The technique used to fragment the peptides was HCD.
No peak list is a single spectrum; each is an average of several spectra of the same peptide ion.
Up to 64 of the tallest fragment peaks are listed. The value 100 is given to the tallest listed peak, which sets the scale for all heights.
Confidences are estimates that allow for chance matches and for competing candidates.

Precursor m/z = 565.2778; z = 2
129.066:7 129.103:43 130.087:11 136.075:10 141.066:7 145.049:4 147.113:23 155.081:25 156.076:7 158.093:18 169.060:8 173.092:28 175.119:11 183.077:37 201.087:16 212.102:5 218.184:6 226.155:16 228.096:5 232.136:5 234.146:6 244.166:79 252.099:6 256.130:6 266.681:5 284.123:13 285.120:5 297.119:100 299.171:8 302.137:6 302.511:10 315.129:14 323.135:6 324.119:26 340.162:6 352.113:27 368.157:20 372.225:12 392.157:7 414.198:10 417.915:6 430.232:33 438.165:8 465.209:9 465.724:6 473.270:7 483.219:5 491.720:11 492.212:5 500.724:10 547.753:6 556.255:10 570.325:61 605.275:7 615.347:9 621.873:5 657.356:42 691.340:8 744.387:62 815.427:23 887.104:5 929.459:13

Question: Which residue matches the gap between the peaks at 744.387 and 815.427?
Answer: Difference 71.040, in line with alanine (A) (residue mass 71.037).

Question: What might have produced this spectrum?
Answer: EANASSPTGAPK
Certainty: very strong, 99%

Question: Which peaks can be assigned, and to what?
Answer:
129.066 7 int. GA
129.103 43 y1-H2O
130.087 11 y1-NH3
136.075 10 n/a
141.066 7 n/a
145.049 4 n/a
147.113 23 y1
155.081 25 n/a
156.076 7 n/a
158.093 18 n/a
169.060 8 n/a
173.092 28 a2
175.119 11 n/a
183.077 37 b2-H2O
201.087 16 b2
212.102 5 n/a
218.184 6 n/a
226.155 16 y2-H2O
228.096 5 n/a
232.136 5 n/a
234.146 6 n/a
244.166 79 y2
252.099 6 n/a
256.130 6 int. PTG
266.681 5 n/a
284.123 13 n/a
285.120 5 n/a
297.119 100 b3-H2O
299.171 8 n/a
302.137 6 n/a
302.511 10 n/a
315.129 14 b3
323.135 6 n/a
324.119 26 n/a
340.162 6 n/a
352.113 27 n/a
368.157 20 b4-H2O
372.225 12 y4
392.157 7 n/a
414.198 10 n/a
417.915 6 n/a
430.232 33 n/a
438.165 8 n/a
465.209 9 n/a
465.724 6 n/a
473.270 7 y5
483.219 5 n/a
491.720 11 n/a
492.212 5 n/a
500.724 10 n/a
547.753 6 n/a
556.255 10 n/a
570.325 61 y6
605.275 7 n/a
615.347 9 n/a
621.873 5 n/a
657.356 42 y7
691.340 8 n/a
744.387 62 y8
815.427 23 y9
887.104 5 n/a
929.459 13 y10

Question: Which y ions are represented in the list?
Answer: y1, y2, y4, y5, y6, y7, y8, y9 and y10.

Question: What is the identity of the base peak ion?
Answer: m/z 297.119 is assigned as b3-H2O, that is, the first 3 residues (EAN), charge 1+ after loss of water.

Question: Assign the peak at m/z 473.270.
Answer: Assignment for m/z 473.270: y5, i.e. the last 5 residues (TGAPK), charge 1+.

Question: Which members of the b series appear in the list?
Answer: b2 and b3.